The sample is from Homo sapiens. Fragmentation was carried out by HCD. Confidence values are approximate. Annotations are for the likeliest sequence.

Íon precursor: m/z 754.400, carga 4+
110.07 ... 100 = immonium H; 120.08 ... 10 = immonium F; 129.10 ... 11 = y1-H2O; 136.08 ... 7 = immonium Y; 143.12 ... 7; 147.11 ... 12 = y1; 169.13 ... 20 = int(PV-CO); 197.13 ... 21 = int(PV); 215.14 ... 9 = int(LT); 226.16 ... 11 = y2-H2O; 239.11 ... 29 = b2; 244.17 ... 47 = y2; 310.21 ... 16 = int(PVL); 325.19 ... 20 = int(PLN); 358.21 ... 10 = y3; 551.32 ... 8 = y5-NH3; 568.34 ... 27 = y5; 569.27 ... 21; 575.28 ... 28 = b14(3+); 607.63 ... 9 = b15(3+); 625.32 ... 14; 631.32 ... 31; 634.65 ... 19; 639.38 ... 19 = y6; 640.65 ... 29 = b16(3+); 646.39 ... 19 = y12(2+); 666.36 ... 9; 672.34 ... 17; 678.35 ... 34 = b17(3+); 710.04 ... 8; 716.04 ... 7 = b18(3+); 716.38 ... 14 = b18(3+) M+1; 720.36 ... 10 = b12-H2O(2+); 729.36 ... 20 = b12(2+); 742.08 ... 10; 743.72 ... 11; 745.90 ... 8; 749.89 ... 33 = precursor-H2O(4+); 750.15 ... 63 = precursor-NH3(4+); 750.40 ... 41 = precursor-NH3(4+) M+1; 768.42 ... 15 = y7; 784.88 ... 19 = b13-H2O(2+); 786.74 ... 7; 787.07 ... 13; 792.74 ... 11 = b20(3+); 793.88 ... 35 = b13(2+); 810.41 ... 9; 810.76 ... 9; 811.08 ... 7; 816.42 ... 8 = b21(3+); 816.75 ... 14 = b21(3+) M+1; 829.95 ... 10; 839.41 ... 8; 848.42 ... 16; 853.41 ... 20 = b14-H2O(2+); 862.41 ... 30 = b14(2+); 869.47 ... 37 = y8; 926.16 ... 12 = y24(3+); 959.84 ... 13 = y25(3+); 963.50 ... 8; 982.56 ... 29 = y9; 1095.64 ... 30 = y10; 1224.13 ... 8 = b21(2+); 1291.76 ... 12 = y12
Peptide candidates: {"HTFYNELRVAPEEHPVLLTEAPLNPK": 0.99}
Modified residues: none | Calculated mass: 3013.5662 Da | Measured neutral mass: 3013.571 Da